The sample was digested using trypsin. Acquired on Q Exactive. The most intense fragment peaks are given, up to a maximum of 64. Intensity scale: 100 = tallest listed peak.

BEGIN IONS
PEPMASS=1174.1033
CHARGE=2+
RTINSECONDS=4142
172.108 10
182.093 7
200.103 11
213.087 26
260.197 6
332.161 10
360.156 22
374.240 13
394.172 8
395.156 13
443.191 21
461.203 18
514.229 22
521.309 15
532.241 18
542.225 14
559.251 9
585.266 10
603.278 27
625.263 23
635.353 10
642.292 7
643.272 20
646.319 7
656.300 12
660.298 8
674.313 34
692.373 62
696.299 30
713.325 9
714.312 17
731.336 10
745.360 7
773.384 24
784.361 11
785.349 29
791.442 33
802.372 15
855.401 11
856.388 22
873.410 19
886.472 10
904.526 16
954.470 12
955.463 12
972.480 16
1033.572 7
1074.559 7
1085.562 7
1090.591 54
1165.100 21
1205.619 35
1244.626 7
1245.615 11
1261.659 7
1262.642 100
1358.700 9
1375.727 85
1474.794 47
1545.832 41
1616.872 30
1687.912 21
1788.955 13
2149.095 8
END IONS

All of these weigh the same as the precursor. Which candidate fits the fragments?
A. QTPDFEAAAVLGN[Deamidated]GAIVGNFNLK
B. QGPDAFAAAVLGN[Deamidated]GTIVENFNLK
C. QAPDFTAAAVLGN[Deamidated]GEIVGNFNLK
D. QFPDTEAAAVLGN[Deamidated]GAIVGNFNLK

C
The counts of b and y ions that match are 7 for A, 4 for B, 26 for C and 7 for D.

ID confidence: 0.98
Annotation: 172.108 = a2 | 182.093 = b2-H2O | 200.103 = b2 | 213.087 = int. PD | 260.197 = y2 | 360.156 = int. PDF | 374.240 = y3 | 394.172 = b4-H2O | 395.156 = b4-NH3 | 461.203 = int. PDFT | 521.309 = y4 | 532.241 = int. PDFTA | 542.225 = b5-NH3 | 559.251 = b5 | 603.278 = int. PDFTAA | 635.353 = y5 | 642.292 = b6-H2O | 643.272 = b6-NH3 | 660.298 = b6 | 692.373 = y6 | 713.325 = b7-H2O | 714.312 = b7-NH3 | 731.336 = b7 | 784.361 = b8-H2O | 785.349 = b8-NH3 | 791.442 = y7 | 802.372 = b8 | 855.401 = b9-H2O | 856.388 = b9-NH3 | 873.410 = b9 | 886.472 = y18-NH3++ | 904.526 = y8 | 954.470 = b10-H2O | 955.463 = b10-H2O isotope | 972.480 = b10 | 1033.572 = y9 | 1074.559 = y21++ | 1085.562 = b11 | 1090.591 = y10 | 1165.100 = precursor-H2O++ | 1205.619 = y11 | 1244.626 = y12-H2O | 1245.615 = y12-NH3 | 1262.642 = y12 | 1358.700 = y13-NH3 | 1375.727 = y13 | 1474.794 = y14 | 1545.832 = y15 | 1616.872 = y16 | 1687.912 = y17 | 1788.955 = y18